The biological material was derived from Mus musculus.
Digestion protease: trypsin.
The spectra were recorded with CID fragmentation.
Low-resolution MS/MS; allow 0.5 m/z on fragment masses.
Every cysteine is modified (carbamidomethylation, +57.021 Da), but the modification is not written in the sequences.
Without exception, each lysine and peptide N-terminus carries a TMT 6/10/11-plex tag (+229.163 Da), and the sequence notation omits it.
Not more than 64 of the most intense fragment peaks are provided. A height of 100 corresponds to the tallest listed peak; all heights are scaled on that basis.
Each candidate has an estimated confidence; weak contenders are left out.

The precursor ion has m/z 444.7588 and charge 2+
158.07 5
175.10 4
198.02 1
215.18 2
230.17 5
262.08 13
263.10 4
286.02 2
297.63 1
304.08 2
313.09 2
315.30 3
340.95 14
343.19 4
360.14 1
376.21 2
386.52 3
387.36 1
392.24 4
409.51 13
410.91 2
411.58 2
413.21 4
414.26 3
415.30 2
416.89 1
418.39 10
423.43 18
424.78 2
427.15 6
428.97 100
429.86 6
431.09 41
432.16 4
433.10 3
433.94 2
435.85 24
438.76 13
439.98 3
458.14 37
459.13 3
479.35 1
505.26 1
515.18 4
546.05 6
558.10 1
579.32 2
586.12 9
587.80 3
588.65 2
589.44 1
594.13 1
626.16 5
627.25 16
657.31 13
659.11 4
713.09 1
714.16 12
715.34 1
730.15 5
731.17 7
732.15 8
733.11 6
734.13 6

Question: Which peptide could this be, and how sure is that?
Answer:
1. LDGAAGR (confidence 98%)

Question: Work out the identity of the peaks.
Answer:
mz,ion
175.10,y1
286.02,y3-NH3
343.19,b1
431.09,y5
432.16,y5 isotope
435.85,precursor-H2O++
458.14,b2
459.13,b2 isotope
515.18,b3
546.05,y6
586.12,b4
657.31,b5
714.16,b6
715.34,b6 isotope